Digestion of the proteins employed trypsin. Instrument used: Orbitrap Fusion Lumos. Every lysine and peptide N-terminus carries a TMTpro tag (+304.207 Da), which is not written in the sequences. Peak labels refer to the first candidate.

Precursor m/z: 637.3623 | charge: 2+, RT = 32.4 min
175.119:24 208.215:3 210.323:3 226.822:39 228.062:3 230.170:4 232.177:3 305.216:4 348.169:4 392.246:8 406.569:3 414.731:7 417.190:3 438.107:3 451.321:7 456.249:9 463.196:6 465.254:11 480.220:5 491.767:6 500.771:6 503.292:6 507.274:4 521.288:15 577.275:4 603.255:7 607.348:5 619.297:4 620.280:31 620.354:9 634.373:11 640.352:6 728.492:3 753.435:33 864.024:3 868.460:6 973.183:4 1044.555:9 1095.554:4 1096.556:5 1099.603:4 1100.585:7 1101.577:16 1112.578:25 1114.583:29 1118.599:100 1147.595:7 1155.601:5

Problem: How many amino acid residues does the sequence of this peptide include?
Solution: 9 residues in total.

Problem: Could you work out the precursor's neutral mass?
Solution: Result 1272.710 Da; calc: (m/z − 1.00728) × 2.

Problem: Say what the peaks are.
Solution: 175.119 y1+, 503.292 y5+, 640.352 y6+, 753.435 y7+, 868.460 y8+, 521.288 b2+, 634.373 b3+, 414.731 b5++, 465.254 b6++, 500.771 b7++, 1099.603 b8+, 456.249 b6-H2O++, 491.767 b7-H2O++, 305.216 whole tag

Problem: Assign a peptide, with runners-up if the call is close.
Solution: TDLHGTAVR (confidence 0.99)

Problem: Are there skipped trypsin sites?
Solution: None were missed.

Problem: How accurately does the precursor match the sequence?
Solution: The theoretical m/z is 637.3628, which gives an error of -0.8 ppm.

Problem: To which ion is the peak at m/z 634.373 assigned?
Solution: Identity of m/z 634.373: b3+ - the first 3 residues (TDL), charge 1+.

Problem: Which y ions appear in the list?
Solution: y1, y5, y6, y7 and y8.